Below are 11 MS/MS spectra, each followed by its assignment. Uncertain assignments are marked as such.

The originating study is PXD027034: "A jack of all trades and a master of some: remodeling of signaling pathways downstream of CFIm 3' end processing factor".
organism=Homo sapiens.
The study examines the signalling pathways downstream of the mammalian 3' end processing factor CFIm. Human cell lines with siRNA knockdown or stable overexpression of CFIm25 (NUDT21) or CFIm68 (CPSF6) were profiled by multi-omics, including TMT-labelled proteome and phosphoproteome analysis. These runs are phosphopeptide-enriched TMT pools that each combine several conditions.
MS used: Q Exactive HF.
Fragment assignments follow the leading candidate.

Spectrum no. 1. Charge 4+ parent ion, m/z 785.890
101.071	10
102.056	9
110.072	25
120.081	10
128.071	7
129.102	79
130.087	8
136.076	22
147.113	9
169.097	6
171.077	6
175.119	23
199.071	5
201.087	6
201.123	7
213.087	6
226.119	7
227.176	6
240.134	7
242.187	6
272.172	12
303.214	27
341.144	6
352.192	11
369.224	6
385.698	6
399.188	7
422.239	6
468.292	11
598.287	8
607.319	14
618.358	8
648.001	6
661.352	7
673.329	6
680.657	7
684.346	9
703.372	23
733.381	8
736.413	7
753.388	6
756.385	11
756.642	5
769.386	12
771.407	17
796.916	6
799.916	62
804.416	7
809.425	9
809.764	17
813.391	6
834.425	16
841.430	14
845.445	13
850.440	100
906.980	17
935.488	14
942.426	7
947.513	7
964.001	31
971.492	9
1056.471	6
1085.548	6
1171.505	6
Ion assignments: no assignments
Best match: no reliable match
Precursor neutral mass: 3139.531 Da

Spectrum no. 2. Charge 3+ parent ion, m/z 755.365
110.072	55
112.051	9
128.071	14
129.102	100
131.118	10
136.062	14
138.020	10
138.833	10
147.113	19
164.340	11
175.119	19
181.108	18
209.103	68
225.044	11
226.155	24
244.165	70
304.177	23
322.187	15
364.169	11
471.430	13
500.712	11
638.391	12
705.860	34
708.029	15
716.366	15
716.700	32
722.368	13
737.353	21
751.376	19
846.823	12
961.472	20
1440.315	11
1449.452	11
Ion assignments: no assignments
Best match: unknown
Precursor neutral mass: 2263.073 Da

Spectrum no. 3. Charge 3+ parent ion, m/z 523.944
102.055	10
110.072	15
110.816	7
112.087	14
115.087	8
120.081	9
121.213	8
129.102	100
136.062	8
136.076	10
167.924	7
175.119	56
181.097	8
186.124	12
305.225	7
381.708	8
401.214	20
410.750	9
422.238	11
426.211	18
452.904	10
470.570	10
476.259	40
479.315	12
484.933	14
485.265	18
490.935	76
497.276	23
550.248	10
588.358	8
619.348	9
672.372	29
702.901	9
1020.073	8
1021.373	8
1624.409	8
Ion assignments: no assignments
Best match: not identified
Precursor neutral mass: 1568.810 Da

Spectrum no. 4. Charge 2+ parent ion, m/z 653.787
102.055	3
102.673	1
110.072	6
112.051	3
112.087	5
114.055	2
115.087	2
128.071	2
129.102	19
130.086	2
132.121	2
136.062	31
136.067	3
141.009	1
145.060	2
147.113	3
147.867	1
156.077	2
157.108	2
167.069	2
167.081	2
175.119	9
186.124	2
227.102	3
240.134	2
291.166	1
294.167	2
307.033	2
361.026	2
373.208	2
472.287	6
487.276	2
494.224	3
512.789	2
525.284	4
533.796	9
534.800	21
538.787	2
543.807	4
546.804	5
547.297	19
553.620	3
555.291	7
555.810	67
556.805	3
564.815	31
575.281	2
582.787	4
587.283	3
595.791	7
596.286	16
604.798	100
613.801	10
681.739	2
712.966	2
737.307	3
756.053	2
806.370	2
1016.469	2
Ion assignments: no assignments
Best match: none found
Precursor neutral mass: 1305.559 Da

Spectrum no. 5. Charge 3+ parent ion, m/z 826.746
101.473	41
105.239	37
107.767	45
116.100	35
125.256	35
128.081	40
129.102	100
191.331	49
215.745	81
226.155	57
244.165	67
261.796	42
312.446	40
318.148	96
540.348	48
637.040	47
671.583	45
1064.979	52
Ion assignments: no assignments
Best match: unknown
Precursor neutral mass: 2477.216 Da

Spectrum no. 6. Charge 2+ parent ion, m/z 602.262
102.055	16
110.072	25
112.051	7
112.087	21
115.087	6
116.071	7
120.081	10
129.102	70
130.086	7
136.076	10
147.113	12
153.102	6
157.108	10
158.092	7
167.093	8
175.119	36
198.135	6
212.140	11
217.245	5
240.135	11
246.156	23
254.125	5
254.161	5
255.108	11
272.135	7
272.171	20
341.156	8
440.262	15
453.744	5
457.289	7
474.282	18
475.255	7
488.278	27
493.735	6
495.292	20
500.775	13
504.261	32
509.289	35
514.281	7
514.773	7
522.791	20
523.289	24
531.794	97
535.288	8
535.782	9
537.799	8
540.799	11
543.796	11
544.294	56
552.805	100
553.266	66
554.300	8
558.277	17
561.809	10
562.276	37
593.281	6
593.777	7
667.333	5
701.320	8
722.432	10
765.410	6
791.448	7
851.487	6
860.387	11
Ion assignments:
* 175.119 = y1 +R
* 246.156 = y2 +A
* 504.261 = y4 +EE
* 157.108 = y1-18
* 158.092 = y1-17
* 701.320 = y6-98
* 860.387 = b7-98
* 553.266 = precursor-98(2+)
* 102.055 = E immonium
* 112.087 = R-17 immonium
* 120.081 = F immonium
Best match: FTRS[+79.9663]QEEAR
ID confidence: probable
Next best: FT[+79.9663]RSQEEAR, unlikely
These differ only in where the modification sits.
Explained intensity: 22% | From protein: Apoptotic chromatin condensation inducer in the nucleus (ACIN1, Q9UKV3) | Precursor neutral mass: 1202.509 Da | Stretches of unproven order: F1-Q5

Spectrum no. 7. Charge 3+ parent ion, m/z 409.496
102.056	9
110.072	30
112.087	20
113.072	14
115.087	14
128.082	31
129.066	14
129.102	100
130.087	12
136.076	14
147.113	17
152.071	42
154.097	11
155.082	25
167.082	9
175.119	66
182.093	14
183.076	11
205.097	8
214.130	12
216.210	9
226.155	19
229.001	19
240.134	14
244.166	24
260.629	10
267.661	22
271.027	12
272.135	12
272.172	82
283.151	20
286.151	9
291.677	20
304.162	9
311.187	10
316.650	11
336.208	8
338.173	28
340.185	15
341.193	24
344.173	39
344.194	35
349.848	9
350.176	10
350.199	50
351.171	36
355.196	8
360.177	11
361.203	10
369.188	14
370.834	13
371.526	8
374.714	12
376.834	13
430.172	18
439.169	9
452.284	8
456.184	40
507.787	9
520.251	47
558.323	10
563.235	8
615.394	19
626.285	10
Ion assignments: no assignments
Best match: no reliable match
Precursor neutral mass: 1225.466 Da

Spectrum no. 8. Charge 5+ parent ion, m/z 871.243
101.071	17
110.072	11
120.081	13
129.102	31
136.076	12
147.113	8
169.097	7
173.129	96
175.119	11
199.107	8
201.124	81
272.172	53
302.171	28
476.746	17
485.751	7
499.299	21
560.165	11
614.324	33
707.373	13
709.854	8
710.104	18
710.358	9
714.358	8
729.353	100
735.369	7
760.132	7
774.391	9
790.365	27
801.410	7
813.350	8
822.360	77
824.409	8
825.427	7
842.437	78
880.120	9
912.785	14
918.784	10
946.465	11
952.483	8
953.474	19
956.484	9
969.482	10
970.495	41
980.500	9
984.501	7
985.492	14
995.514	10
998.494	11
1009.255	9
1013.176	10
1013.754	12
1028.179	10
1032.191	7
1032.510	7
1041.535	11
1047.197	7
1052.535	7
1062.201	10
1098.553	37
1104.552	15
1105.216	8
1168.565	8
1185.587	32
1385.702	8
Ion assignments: no assignments
Best match: not identified
Precursor neutral mass: 4351.179 Da

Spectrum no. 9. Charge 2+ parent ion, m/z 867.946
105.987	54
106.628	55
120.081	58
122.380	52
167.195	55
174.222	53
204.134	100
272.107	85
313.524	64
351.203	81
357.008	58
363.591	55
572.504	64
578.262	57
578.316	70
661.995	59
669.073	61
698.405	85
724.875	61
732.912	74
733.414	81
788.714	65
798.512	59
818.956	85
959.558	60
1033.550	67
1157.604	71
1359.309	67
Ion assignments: no assignments
Best match: no peptide assigned
Precursor neutral mass: 1733.877 Da

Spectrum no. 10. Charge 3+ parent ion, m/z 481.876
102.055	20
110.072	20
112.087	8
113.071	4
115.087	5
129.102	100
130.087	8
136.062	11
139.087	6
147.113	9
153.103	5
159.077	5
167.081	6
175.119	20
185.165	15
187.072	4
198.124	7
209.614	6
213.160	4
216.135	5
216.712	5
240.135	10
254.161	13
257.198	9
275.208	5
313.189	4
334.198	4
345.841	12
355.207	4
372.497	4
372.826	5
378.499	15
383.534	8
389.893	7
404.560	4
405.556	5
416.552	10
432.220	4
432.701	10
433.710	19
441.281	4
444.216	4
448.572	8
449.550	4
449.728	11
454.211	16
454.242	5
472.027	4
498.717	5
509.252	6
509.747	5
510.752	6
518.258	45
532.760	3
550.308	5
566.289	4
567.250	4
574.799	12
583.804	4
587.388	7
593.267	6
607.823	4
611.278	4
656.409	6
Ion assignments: no assignments
Best match: no confident match
Precursor neutral mass: 1442.606 Da

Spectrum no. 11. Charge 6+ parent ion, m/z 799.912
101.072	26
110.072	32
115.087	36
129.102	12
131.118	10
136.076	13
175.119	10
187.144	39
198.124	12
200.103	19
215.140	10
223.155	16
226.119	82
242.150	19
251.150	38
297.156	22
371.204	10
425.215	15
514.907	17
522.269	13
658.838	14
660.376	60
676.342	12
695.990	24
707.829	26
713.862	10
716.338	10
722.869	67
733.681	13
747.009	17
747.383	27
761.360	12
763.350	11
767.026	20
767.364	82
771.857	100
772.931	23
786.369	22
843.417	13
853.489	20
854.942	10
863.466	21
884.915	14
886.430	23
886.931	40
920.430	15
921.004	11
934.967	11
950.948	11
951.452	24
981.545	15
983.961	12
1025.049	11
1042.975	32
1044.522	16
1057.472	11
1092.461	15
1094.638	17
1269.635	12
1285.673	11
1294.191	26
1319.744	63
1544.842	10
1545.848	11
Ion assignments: no assignments
Best match: unassigned
Precursor neutral mass: 4793.428 Da